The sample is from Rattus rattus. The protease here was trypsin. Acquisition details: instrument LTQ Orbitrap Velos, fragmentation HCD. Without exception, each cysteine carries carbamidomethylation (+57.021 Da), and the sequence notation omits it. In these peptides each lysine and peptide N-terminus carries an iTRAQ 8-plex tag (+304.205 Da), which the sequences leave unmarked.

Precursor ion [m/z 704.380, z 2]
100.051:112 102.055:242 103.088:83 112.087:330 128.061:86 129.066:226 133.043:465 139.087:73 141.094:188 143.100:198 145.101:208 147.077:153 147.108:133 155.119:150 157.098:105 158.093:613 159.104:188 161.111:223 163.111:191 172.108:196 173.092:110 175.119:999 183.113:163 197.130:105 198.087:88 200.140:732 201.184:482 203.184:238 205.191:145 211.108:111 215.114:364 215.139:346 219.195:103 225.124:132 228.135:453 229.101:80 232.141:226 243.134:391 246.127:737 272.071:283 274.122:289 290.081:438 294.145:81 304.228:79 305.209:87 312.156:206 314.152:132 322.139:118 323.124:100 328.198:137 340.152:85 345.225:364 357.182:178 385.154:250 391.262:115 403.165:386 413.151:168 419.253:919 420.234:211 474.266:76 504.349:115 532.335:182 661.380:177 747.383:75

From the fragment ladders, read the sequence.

Precursor m/z 704.380 at 2+ works out to 1406.745 Da neutral mass.

y series, C-terminal residue first, counted from water plus a proton (19.018):
y1 175.119: +156.101 = R
y2 232.141: +57.022 = G
y3 345.225: +113.084 = L/I
y4 474.266: +129.041 = E
y6 747.383: +273.117 = a gap that could be C(+57.02) + L/I, or S + W
Delta (MH+ - last y): 660.37 = an unassigned stretch

Reading the b ions from the N-terminus, with a proton (1.007) as the start:
b1 419.253: +418.246 = N with the terminal +304.21
b2 532.335: +113.082 = L/I
b3 661.380: +129.045 = E

That gives NLE<273.117>ELGR; these steps do not settle the rest. I and L are not distinguished.

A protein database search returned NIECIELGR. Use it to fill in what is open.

The gap of 273.117 is C[+57.0215]I, calculated 273.115.
Whole peptide: calculated 1406.749 Da, measured 1406.745.

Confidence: 99%
Fragment annotation: {"175.119": "y1", "419.253": "b1", "158.093": "y1-NH3", "133.043": "C(cam) immonium", "403.165": "internal IEC", "345.225": "y3", "215.114": "y2-NH3", "112.087": "R-NH3 immonium", "385.154": "internal IEC-H2O", "102.055": "E immonium", "232.141": "y2", "532.335": "b2", "661.380": "b3", "328.198": "y3-NH3", "391.262": "a1", "504.349": "a2", "305.209": "cleaved tag", "474.266": "y4", "747.383": "y6"}